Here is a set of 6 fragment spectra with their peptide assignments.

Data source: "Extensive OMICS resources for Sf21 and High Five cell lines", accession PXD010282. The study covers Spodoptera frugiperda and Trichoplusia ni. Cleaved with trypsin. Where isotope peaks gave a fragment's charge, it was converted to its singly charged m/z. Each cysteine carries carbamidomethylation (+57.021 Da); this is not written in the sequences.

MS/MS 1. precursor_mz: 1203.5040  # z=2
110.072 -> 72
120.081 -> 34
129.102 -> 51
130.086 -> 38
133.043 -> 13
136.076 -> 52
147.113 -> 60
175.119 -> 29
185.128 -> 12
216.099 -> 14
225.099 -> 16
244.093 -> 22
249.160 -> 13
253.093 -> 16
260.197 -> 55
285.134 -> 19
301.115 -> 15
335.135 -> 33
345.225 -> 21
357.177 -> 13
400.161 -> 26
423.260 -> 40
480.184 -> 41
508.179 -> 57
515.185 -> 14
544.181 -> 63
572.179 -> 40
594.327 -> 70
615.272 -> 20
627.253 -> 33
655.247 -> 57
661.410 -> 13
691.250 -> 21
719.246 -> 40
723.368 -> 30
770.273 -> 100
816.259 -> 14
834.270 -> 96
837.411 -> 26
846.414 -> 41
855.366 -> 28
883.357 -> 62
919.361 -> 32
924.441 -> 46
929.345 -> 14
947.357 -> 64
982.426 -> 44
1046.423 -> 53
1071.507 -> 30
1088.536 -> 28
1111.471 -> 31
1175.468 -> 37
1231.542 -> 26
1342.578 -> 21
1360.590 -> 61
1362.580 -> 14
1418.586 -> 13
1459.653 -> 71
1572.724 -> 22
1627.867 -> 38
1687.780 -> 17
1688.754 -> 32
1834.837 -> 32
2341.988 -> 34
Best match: DGM(+15.99)DHFDIVECFSNEGNYLK
Chance of being right: 99%
Modifications: oxidation on M3
Elemental formula: C103H148N26O37S2
Ion assignments: 110.07 -> imm. H | 120.08 -> imm. F | 129.10 -> y1-H2O | 130.09 -> y1-NH3 | 133.04 -> imm. C(cam) | 136.08 -> imm. Y | 147.11 -> y1 | 216.10 -> internal-NE-CO | 225.10 -> internal-DH-CO | 244.09 -> internal-NE | 253.09 -> internal-DH | 260.20 -> y2 | 285.13 -> internal-HF | 301.12 -> internal-NEG | 335.14 -> internal-GNY | 400.16 -> internal-DHF | 423.26 -> y3 | 508.18 -> b5-CH4SO | 544.18 -> a5 | 572.18 -> b5 | 594.33 -> y5 | 655.25 -> b6-CH4SO | 691.25 -> a6 | 719.25 -> b6 | 723.37 -> y6 | 770.27 -> b7-CH4SO | 816.26 -> b7-H2O | 834.27 -> b7 | 837.41 -> y7 | 883.36 -> b8-CH4SO | 919.36 -> a8 | 924.44 -> y8 | 929.35 -> b8-H2O | 947.36 -> b8 | 982.43 -> b9-CH4SO | 1046.42 -> b9 | 1071.51 -> y9 | 1111.47 -> b10-CH4SO | 1175.47 -> b10 | 1231.54 -> y10 | 1342.58 -> y11-H2O | 1360.59 -> y11 | 1459.65 -> y12 | 1572.72 -> y13 | 1834.84 -> y15

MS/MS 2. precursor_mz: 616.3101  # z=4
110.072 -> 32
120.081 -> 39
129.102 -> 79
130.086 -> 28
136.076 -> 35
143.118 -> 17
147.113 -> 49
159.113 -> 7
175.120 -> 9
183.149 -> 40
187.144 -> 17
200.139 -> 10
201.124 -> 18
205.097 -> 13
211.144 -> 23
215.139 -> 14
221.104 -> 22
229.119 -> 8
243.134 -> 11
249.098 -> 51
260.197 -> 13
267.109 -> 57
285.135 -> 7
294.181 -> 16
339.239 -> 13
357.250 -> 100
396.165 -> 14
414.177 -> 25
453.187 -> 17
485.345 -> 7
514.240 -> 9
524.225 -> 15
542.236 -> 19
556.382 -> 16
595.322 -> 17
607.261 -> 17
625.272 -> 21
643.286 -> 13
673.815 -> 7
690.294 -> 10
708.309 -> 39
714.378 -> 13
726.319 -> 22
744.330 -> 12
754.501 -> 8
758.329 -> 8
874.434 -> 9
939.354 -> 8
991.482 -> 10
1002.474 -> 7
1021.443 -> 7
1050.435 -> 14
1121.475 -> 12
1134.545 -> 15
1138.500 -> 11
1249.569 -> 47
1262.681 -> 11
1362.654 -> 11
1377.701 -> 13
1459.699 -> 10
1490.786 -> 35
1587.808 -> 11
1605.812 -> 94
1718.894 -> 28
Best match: EHFGATTIDIDREEYEAKPIK
Chance of being right: 99%
Modifications: none
Elemental formula: C109H168N28O37
Ion assignments: 110.07 -> imm. H | 120.08 -> imm. F | 129.10 -> y1-H2O | 130.09 -> y1-NH3 | 136.08 -> imm. Y | 147.11 -> y1 | 183.15 -> internal-PI-CO | 187.14 -> internal-TI-CO | 200.14 -> internal-AK | 201.12 -> internal-ID-CO | 205.10 -> internal-FG | 211.14 -> internal-PI | 215.14 -> internal-TI | 229.12 -> internal-ID | 249.10 -> b2-H2O | 260.20 -> y2 | 267.11 -> b2 | 285.14 -> internal-HF | 339.24 -> y3-H2O | 357.25 -> y3 | 396.17 -> b3-H2O | 414.18 -> b3 | 453.19 -> b4-H2O | 485.35 -> y4 | 514.24 -> a5 | 524.23 -> b5-H2O | 542.24 -> b5 | 556.38 -> y5 | 625.27 -> b6-H2O | 643.29 -> b6 | 726.32 -> b7-H2O | 744.33 -> b7 | 1262.68 -> y10 | 1377.70 -> y11 | 1490.79 -> y12 | 1587.81 -> y13-H2O | 1605.81 -> y13 | 1718.89 -> y14

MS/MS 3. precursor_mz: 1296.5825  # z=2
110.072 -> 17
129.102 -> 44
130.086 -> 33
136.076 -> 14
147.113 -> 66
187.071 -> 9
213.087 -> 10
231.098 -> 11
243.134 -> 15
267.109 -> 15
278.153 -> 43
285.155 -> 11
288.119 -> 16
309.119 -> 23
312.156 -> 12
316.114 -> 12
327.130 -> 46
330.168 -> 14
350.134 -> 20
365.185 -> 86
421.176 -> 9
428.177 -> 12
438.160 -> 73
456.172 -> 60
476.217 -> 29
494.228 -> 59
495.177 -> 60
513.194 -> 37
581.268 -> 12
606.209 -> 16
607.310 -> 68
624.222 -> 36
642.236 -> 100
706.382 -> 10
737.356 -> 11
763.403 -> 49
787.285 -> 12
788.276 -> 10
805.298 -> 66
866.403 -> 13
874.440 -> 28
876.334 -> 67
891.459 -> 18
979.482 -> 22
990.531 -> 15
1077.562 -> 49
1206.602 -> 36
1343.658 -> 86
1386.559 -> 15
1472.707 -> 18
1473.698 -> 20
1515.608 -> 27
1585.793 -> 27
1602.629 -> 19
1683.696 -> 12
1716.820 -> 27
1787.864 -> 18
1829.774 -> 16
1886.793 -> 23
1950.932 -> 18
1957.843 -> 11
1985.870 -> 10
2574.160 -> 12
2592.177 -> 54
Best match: (-17.03)-QNTEGEYAMLEHESVQGVIESMK
Chance of being right: 99%
Modifications: cyclisation to pyroglutamate on the N-terminus
Elemental formula: C109H170N28O41S2
Ion assignments: 110.07 -> imm. H | 129.10 -> y1-H2O | 130.09 -> y1-NH3 | 136.08 -> imm. Y | 147.11 -> y1 | 187.07 -> internal-EG | 213.09 -> internal-TE-H2O | 231.10 -> internal-TE | 243.13 -> internal-LE | 267.11 -> internal-EH | 278.15 -> y2 | 285.16 -> internal-VQG | 288.12 -> internal-TEG | 309.12 -> b3-H2O | 312.16 -> internal-IES-H2O | 316.11 -> internal-EGE | 327.13 -> b3 | 330.17 -> internal-IES | 350.13 -> internal-GEY | 365.19 -> y3 | 428.18 -> a4 | 438.16 -> b4-H2O | 456.17 -> b4 | 476.22 -> y4-H2O | 494.23 -> y4 | 495.18 -> b5-H2O | 513.19 -> b5 | 607.31 -> y5 | 624.22 -> b6-H2O | 642.24 -> b6 | 706.38 -> y6 | 763.40 -> y7 | 787.29 -> b7-H2O | 788.28 -> b7-NH3 | 805.30 -> b7 | 874.44 -> y8-NH3 | 876.33 -> b8 | 891.46 -> y8 | 990.53 -> y9 | 1077.56 -> y10 | 1206.60 -> y11 | 1343.66 -> y12 | 1386.56 -> b12 | 1472.71 -> y13 | 1473.70 -> y13 iso1 | 1515.61 -> b13 | 1585.79 -> y14 | 1602.63 -> b14 | 1683.70 -> b15-H2O | 1716.82 -> y15 | 1787.86 -> y16 | 1829.77 -> b16 | 1886.79 -> b17 | 1950.93 -> y17 | 1985.87 -> b18

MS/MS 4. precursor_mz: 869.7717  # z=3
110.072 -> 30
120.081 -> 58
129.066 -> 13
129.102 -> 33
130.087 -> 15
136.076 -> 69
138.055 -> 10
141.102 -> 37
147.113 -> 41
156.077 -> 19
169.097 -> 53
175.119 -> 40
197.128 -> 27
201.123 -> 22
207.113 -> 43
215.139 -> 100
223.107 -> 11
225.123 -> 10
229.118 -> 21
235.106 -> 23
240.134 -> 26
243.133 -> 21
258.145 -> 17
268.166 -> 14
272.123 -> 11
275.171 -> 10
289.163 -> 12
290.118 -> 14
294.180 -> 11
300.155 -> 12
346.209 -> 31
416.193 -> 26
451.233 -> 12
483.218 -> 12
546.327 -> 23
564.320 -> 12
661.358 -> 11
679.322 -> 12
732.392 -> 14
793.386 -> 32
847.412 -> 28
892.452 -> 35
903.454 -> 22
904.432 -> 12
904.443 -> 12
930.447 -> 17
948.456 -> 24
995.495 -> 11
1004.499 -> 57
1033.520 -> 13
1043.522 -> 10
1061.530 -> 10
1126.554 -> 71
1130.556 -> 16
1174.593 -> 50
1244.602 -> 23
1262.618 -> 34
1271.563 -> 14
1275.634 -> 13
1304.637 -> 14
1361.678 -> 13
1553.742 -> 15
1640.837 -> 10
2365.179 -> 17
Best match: EIPAANEVQHTLSNVTGNADSIAQK
Chance of being right: 90%
Modifications: none
Elemental formula: C109H179N33O41
Ion assignments: 110.07 -> imm. H | 129.10 -> y1-H2O | 130.09 -> y1-NH3 | 147.11 -> y1 | 215.14 -> a2 | 225.12 -> b2-H2O | 240.13 -> internal-PAA | 243.13 -> b2 | 258.15 -> y2-NH3 | 275.17 -> y2 | 346.21 -> y3 | 483.22 -> internal-PAANE | 546.33 -> y5 | 661.36 -> y6 | 732.39 -> y7 | 892.45 -> y17^2 | 903.45 -> y9 | 1004.50 -> y10 | 1174.59 -> y23-NH3^2 | 1304.64 -> y13 | 2365.18 -> y23

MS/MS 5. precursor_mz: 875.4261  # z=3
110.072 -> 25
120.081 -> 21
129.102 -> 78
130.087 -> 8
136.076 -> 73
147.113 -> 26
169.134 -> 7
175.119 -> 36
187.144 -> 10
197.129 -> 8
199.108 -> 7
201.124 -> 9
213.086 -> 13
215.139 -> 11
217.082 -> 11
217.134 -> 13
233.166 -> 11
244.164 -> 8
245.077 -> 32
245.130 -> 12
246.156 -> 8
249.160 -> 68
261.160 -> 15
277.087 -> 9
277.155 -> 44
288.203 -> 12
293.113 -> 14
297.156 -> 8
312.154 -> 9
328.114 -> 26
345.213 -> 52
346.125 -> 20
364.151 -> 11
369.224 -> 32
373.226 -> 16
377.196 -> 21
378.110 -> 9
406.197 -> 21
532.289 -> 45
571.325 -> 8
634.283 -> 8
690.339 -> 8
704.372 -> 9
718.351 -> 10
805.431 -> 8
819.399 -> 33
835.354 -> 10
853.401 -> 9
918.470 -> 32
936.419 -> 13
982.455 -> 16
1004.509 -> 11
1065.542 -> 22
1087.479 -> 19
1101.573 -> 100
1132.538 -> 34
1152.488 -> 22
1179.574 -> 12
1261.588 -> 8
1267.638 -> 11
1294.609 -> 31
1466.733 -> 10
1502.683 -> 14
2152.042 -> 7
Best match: M(+15.99)EEFHGLYGAPFKPAQTLVDMAR
Chance of being right: 90%
Modifications: oxidation on M1
Elemental formula: C118H178N30O34S2
Ion assignments: 110.07 -> imm. H | 120.08 -> imm. F | 136.08 -> imm. Y | 175.12 -> y1 | 213.09 -> b2-CH4SO | 246.16 -> y2 | 277.09 -> b2 | 297.16 -> internal-PAQ | 373.23 -> internal-PFK | 377.20 -> y3 | 704.37 -> y6 | 805.43 -> y7 | 1004.51 -> y9 | 1087.48 -> b10-CH4SO | 1101.57 -> y10

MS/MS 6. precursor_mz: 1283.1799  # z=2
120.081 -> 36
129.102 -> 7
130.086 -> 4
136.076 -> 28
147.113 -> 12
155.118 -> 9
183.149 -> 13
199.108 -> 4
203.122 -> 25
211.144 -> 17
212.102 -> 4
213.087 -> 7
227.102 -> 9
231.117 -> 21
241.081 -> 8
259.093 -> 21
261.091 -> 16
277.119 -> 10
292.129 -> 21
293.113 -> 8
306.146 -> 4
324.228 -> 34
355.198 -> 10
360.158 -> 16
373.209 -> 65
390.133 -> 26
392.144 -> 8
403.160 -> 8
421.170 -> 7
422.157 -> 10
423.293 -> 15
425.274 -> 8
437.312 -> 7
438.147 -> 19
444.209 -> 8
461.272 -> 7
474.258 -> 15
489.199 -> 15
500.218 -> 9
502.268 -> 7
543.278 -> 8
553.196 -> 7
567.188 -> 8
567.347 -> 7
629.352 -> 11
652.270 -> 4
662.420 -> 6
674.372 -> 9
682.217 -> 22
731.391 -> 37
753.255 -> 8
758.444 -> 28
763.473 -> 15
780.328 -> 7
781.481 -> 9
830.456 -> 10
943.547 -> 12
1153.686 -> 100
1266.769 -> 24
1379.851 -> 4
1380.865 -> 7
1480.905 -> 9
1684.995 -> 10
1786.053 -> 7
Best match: VMEEYQTGFTIIPILVGSLTPEK
Chance of being right: 99%
Modifications: none
Elemental formula: C118H189N25O36S
Ion assignments: 120.08 -> imm. F | 129.10 -> y1-H2O | 130.09 -> y1-NH3 | 136.08 -> imm. Y | 147.11 -> y1 | 183.15 -> internal-IP-CO | 199.11 -> internal-TP | 203.12 -> a2 | 211.14 -> internal-IP | 227.10 -> internal-PE | 231.12 -> b2 | 241.08 -> internal-EE-H2O | 259.09 -> internal-EE | 261.09 -> internal-ME | 292.13 -> internal-YQ | 293.11 -> internal-EY | 306.15 -> internal-TGF | 324.23 -> internal-IIP | 355.20 -> y3-H2O | 360.16 -> b3 | 373.21 -> y3 | 390.13 -> internal-MEE | 403.16 -> internal-EYQ-H2O | 421.17 -> internal-EYQ | 422.16 -> internal-EEY | 425.27 -> internal-TIIP | 437.31 -> internal-IIPI | 474.26 -> y4 | 489.20 -> b4 | 553.20 -> internal-MEEY | 567.35 -> internal-PILVGS | 652.27 -> b5 | 674.37 -> y6 | 731.39 -> y7 | 780.33 -> b6 | 830.46 -> y8 | 943.55 -> y9 | 1153.69 -> y11 | 1266.77 -> y12 | 1379.85 -> y13 | 1480.91 -> y14 | 1685.00 -> y16 | 1786.05 -> y17